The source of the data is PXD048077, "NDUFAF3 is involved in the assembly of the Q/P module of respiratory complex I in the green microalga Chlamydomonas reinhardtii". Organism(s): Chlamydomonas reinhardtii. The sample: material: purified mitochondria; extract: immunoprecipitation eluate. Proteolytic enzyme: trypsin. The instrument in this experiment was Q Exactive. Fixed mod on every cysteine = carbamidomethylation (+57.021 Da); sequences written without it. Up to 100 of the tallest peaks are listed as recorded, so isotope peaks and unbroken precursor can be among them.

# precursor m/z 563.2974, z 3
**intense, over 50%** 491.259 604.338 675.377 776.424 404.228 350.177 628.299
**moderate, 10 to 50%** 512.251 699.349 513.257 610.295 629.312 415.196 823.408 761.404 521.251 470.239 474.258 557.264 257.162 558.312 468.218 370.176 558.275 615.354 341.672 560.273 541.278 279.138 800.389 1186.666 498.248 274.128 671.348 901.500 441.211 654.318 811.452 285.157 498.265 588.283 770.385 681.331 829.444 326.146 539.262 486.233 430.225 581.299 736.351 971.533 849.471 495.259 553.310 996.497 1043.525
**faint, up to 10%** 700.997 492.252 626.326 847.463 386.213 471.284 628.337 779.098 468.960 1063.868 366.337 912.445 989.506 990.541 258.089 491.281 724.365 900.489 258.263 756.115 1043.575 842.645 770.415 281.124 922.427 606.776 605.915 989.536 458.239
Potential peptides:
- AAGGSAAAAAAAATALSSAAR (99%)
Mods: none
Formula: C68H118N24O26
Explained intensity: 49%
Bond coverage: 12 of 20
Organism: Chlamydomonas reinhardtii
Neutral mass: 1686.870 Da
Order taken from the database: A1-A6, S18-R21
Peak annotations: int. AAAA (285.157) | b5-H2O (326.146) | y4-H2O (386.213) | y4 (404.228) | b6 (415.196) | a7 (458.239) | b7-H2O (468.218) | b7 (486.233) | y5 (491.259) | b8-H2O (539.262) | b8 (557.264) | y6 (604.338) | b9-H2O (610.295) | b9 (628.299) | y15-H2O²⁺ (628.337) | a10 (671.348) | y7 (675.377) | b10-H2O (681.331) | b10 (699.349) | b11 (770.385) | y8 (776.424) | b12-H2O (823.408) | y9-H2O (829.444) | y9 (847.463) | y10-H2O (900.489) | b13 (912.445) | y11-H2O (971.533) | y11 (989.536)